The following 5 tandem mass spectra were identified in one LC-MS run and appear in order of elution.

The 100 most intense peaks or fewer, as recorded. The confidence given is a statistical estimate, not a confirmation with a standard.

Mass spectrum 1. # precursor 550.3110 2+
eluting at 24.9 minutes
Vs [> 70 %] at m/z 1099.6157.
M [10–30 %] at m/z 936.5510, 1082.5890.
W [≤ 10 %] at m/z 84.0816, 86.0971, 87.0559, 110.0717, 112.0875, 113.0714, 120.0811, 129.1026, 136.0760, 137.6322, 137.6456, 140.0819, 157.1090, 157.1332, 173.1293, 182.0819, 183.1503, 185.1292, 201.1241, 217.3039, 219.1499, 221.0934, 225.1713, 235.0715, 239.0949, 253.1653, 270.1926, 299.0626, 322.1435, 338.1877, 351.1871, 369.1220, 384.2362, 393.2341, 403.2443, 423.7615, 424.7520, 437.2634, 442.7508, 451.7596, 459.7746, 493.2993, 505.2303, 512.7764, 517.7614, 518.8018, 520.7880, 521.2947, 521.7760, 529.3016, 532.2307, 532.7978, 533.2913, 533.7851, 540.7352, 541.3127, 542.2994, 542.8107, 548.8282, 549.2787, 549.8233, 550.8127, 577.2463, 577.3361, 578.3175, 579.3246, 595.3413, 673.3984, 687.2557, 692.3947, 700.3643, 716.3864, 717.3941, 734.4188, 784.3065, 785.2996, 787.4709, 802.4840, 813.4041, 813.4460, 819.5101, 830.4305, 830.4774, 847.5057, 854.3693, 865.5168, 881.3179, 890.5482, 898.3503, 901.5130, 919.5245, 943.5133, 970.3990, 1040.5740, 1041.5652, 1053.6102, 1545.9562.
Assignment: RINHGRIAY (prob. 90%)
Calculated mass: 1098.6047 Da
Assigned peaks: 1099.6157 precursor | 717.3941 b6-NH3 | 734.4188 b6 | 830.4774 b7-NH3 | 901.5130 b8-NH3 | 830.4305 y7 | 943.5133 y8 | 86.0971 imm(L/I) | 459.7746 b8²⁺ | 847.5057 b7 | 521.2947 b4 | 579.3246 y5 | 110.0717 imm(H) | 541.3127 precursor-H2O²⁺ | 716.3864 y6 | 819.5101 a7 | 182.0819 y1 | 112.0875 imm(R-NH3) | 136.0760 imm(Y) | 87.0559 imm(N) | 384.2362 b3 | 813.4041 y7-NH3 | 493.2993 a4 | 578.3175 b5 | 253.1653 b2-NH3 | 270.1926 b2

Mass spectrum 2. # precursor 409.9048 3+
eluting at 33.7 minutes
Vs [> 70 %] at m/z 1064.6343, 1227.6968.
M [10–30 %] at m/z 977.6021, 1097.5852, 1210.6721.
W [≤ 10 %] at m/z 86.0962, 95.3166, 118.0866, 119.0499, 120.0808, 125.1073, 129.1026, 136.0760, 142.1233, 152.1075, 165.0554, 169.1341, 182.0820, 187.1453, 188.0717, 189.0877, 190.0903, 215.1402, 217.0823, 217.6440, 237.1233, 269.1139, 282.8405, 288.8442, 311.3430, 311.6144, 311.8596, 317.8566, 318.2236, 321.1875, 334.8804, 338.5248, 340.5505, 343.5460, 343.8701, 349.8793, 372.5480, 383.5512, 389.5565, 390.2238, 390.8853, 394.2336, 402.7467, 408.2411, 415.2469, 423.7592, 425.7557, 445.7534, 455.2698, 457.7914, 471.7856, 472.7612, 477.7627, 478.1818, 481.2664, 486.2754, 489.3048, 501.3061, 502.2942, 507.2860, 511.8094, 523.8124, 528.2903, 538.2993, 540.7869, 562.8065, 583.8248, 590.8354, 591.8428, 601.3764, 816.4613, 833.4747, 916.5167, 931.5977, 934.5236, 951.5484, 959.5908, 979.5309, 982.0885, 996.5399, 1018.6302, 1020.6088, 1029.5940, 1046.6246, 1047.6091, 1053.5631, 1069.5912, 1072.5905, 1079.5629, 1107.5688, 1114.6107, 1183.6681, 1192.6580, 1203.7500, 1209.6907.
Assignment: LTYRRRLSY (prob. 90%)
Calculated mass: 1226.6884 Da
Assigned peaks: 1227.6968 precursor | 1097.5852 y8-NH3 | 86.0962 imm(L/I) | 1046.6246 b8 | 996.5399 y7-NH3 | 1114.6107 y8 | 136.0760 imm(Y) | 1029.5940 b8-NH3 | 833.4747 y6-NH3 | 1018.6302 a8 | 931.5977 a7 | 187.1453 a2 | 507.2860 y7²⁺ | 959.5908 b7 | 182.0820 y1 | 269.1139 y2 | 415.2469 b6-NH3²⁺ | 523.8124 b8²⁺ | 423.7592 b6²⁺ | 425.7557 y6²⁺ | 215.1402 b2 | 471.7856 b7-NH3²⁺ | 538.2993 y4 | 338.5248 y7³⁺

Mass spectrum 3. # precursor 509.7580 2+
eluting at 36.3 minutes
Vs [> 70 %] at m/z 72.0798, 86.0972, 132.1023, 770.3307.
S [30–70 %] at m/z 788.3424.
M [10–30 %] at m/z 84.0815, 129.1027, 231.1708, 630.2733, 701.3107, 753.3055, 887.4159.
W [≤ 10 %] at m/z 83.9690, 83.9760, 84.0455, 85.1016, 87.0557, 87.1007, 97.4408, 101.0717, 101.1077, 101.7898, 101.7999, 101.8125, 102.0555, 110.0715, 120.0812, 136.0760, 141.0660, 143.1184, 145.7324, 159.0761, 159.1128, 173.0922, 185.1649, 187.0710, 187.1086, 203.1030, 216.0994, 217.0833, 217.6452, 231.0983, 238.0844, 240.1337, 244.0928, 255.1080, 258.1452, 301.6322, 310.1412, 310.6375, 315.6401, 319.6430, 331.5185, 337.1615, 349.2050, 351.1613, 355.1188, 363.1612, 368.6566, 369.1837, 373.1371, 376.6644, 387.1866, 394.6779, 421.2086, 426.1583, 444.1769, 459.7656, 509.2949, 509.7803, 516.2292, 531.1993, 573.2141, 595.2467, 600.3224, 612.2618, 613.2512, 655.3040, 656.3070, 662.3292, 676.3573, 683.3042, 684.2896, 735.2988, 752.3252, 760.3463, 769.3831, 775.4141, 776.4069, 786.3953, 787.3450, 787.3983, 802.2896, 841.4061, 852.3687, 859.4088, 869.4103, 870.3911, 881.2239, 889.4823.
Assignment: KEEENASVI (prob. 99%)
Calculated mass: 1017.4979 Da
Assigned peaks: 86.0972 imm(L/I) | 72.0798 imm(V) | 770.3307 b7-H2O | 132.1023 y1 | 788.3424 b7 | 887.4159 b8 | 701.3107 b6 | 84.0815 imm(K-NH3) | 231.1708 y2 | 630.2733 b5 | 613.2512 b5-NH3 | 684.2896 b6-NH3 | 187.1086 int(SV) | 612.2618 b5-H2O | 870.3911 b8-NH3 | 159.1128 int(SV-CO) | 516.2292 b4 | 240.1337 b2-H2O | 102.0555 imm(E) | 141.0660 int(AS-H2O) | 87.0557 imm(N) | 315.6401 b5²⁺ | 760.3463 a7 | 351.1613 b6²⁺ | 387.1866 b3 | 84.0455 imm(E-H2O) | 87.1007 imm(L/I) isotope | 159.0761 int(AS) | 258.1452 b2 | 683.3042 b6-H2O | 244.0928 int(EN) | 216.0994 int(EN-CO) | 373.1371 int(EEN) | 101.1077 a1 | 394.6779 b7²⁺

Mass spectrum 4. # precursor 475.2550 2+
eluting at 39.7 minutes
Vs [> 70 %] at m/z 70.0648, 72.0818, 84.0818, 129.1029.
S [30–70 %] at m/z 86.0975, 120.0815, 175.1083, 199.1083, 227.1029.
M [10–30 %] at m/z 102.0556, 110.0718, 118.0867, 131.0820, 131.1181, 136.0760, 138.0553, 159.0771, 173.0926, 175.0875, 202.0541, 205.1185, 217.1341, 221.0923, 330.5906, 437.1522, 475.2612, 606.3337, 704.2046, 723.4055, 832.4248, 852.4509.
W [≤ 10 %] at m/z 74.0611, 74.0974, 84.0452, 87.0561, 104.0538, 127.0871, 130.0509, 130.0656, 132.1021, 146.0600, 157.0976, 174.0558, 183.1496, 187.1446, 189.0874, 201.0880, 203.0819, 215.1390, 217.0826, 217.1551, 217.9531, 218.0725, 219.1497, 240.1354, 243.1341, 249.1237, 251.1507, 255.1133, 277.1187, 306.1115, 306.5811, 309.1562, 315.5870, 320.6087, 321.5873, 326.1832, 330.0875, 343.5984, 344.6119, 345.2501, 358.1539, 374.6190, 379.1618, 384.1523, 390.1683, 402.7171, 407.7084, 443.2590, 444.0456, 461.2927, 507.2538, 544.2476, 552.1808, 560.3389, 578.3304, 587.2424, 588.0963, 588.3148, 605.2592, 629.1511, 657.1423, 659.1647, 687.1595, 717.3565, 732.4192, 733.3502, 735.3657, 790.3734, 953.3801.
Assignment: PEYGGTKVV (prob. 99%)
Calculated mass: 948.4916 Da
Assigned peaks: 72.0818 imm(V) | 70.0648 imm(P) | 84.0818 imm(K-NH3) | 227.1029 b2 | 199.1083 a2 | 136.0760 imm(Y) | 118.0867 y1 | 723.4055 y7 | 832.4248 b8 | 852.4509 y8 | 102.0556 imm(E) | 84.0452 imm(E-H2O) | 74.0611 imm(T) | 587.2424 b6-H2O | 733.3502 b7 | 217.1551 y2 | 605.2592 b6 | 560.3389 y6 | 407.7084 b8-H2O²⁺ | 215.1390 y4-NH3²⁺ | 345.2501 y3 | 390.1683 b3 | 379.1618 int(YGGT)

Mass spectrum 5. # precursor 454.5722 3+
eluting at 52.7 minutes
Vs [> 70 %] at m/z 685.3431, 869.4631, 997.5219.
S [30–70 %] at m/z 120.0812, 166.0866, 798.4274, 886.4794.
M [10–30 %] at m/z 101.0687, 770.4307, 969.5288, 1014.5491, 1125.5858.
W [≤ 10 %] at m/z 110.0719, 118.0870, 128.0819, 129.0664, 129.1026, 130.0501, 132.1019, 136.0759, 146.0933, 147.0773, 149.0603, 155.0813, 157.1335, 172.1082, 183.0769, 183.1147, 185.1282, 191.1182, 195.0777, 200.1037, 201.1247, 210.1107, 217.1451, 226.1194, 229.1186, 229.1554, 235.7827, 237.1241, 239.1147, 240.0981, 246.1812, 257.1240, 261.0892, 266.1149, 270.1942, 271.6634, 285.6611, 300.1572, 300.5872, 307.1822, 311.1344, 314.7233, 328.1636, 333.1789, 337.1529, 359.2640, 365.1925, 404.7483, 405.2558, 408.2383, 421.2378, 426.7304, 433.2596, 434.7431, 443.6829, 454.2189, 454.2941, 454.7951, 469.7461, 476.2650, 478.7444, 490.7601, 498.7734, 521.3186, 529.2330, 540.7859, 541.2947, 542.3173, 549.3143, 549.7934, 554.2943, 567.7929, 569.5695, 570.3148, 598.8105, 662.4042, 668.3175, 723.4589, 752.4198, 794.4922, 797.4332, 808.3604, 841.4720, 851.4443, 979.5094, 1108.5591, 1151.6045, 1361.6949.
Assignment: RLYHDIAQQAF (prob. 99%)
Calculated mass: 1360.6888 Da
Assigned peaks: 869.4631 b7 | 685.3431 b5 | 997.5219 b8 | 798.4274 b6 | 120.0812 imm(F) | 166.0866 y1 | 770.4307 a6 | 969.5288 a8 | 1125.5858 b9 | 1108.5591 b9-NH3 | 200.1037 int(AQ) | 136.0759 imm(Y) | 570.3148 b4 | 237.1241 y2 | 841.4720 a7 | 433.2596 b3 | 110.0719 imm(H) | 285.6611 b4²⁺ | 157.1335 int(IA-CO) | 257.1240 int(QQ) | 185.1282 int(IA) | 328.1636 int(AQQ) | 1361.6949 precursor | 979.5094 b8-H2O | 172.1082 int(AQ-CO) | 554.2943 b9-H2O²⁺ | 668.3175 b5-NH3 | 851.4443 b7-H2O | 229.1186 int(DI) | 542.3173 a4 | 598.8105 b10²⁺ | 270.1942 b2 | 201.1247 int(DI-CO) | 300.1572 int(DIA)

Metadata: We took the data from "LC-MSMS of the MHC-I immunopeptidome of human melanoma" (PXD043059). Organism(s): Homo sapiens. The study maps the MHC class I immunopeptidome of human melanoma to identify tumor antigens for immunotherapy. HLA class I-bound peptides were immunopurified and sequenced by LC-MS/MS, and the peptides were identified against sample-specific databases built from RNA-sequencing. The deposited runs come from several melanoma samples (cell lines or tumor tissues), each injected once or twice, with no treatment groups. The sample: extract: MHC class I immunoprecipitated peptides. Which protease was used? None; the peptides were measured undigested. Instrument: orbitrap.